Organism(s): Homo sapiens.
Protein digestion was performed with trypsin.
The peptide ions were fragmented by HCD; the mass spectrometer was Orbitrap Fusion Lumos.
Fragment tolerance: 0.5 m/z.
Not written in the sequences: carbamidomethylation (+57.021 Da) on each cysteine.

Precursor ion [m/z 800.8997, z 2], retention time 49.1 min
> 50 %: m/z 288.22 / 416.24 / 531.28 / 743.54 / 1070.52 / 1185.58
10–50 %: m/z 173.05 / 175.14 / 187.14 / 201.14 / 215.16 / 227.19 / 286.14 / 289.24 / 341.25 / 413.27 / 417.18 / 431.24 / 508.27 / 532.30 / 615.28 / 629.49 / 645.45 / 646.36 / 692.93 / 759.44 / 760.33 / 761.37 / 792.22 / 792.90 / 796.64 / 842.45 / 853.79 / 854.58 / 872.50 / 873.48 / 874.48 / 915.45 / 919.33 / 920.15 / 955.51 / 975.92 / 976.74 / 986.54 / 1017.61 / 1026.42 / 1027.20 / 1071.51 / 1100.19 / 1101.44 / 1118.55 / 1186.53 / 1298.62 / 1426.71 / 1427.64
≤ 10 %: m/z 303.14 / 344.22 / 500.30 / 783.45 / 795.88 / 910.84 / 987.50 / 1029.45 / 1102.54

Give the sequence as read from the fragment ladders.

The precursor has m/z 800.8997 and charge 2+, which gives a neutral mass of 1599.785 Da.

y ions read from the C-terminal end; the starting point is water plus a proton (19.018):
y1 175.14: +156.12 = R
y2 303.14: +128.00 = K/Q
y3 416.24: +113.10 = L/I
y4 531.28: +115.04 = D
y5 646.36: +115.08 = D
y6 759.44: +113.08 = L/I
y7 872.50: +113.06 = L/I
y8 986.54: +114.04 = N
y9 1101.44: +114.90 = D
Step from the final y ion to the whole peptide (MH+): 499.35 = an unread stretch

b series from the N-terminal end, starting value H+ (1.007):
b2 215.16: +214.15 = a mass that would fit D + V, or L/I + T
b3 344.22: +129.06 = E
b4 500.30: +156.08 = R
b5 615.28: +114.98 = D
b7 842.45: +227.17 = a mass that would fit A + R, or K/Q + V, or L/I + N
b8 955.51: +113.06 = L/I
b9 1070.52: +115.01 = D
b10 1185.58: +115.06 = D
b11 1298.62: +113.04 = L/I
b12 1426.71: +128.09 = K/Q
Last b ion to whole peptide (MH+, less water): 156.07 = R

Reading, N- to C-terminus: (214.15 Da)ERDNLLDDL(K/Q)R (unresolved stretches are given as masses). Any L could be I.

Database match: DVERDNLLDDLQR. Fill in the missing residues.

The gap of 214.15 is DV, calculated 214.095.
The peptide's calculated mass is 1599.785 Da.

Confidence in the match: 99%
Identified fragments: 175.14 is y1, 303.14 is y2, 416.24 is y3, 531.28 is y4, 646.36 is y5, 759.44 is y6, 872.50 is y7, 986.54 is y8, 1101.44 is y9, 629.49 is y10²⁺, 743.54 is y12²⁺, 215.16 is b2, 344.22 is b3, 500.30 is b4, 615.28 is b5, 842.45 is b7, 955.51 is b8, 1070.52 is b9, 1185.58 is b10, 1298.62 is b11, 1426.71 is b12, 286.14 is y2-NH3, 187.14 is a2, 792.22 is precursor-H2O²⁺, 417.18 is y3+i, 532.30 is y4+i, 987.50 is y8+i, 1071.51 is b9+i, 1102.54 is y9+i, 1186.53 is b10+i, 1427.64 is b12+i